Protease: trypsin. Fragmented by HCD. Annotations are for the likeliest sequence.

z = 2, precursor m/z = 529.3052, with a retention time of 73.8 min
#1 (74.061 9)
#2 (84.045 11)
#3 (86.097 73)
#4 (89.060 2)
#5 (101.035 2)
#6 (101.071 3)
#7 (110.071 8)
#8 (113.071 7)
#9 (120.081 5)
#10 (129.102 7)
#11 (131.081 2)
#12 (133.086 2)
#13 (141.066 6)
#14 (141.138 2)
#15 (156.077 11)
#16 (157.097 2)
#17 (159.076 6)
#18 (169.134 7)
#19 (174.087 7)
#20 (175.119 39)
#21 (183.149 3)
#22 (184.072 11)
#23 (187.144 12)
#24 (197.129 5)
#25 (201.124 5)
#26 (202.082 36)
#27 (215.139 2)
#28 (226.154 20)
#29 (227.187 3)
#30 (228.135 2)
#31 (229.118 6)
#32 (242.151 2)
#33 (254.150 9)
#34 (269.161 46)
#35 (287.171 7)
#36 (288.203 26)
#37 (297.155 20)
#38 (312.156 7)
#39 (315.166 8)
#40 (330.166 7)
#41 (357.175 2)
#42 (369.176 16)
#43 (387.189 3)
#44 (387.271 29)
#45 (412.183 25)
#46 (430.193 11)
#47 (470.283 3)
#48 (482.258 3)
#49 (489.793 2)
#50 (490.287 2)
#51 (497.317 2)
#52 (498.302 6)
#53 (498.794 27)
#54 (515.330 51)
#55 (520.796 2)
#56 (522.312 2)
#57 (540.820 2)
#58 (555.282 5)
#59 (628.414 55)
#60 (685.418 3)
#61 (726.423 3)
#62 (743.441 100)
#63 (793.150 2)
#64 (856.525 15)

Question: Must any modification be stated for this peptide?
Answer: Yes. Present: carbamylation on the N-terminus.

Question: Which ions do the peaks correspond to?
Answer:
ion	m/z
y1 +R	175.119
y2 +I	288.203
y3 +V	387.271
y4 +Q	515.330
y5 +L	628.414
y6 +D	743.441
y7 +L	856.525
b1 +[+43.0058]-G	101.035
b2 +T	202.082
b3 +L	315.166
b4 +D	430.193
y4-H2O	497.317
y4-NH3	498.302
y8-H2O²⁺	470.283
b2-H2O	184.072
b3-H2O	297.155
b4-H2O	412.183
a2	174.087
a3	287.171
internal TL-CO	187.144
internal TL-H2O	197.129
internal LD-CO	201.124
internal TL	215.139
internal QV	228.135
internal LD	229.118
internal LQ	242.151
internal TLD-H2O	312.156
internal TLD	330.166
internal DLQ	357.175
immonium T	74.061
immonium Q-NH3	84.045
immonium L/I	86.097
immonium Q	101.071

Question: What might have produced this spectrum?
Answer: [+43.0058]-GTLDLQVIR, probability 0.99

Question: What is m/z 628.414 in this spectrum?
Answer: What appears at m/z 628.414 is y5, namely the last 5 residues (LQVIR), charge 1+.

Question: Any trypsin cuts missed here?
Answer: Missed cleavages: none.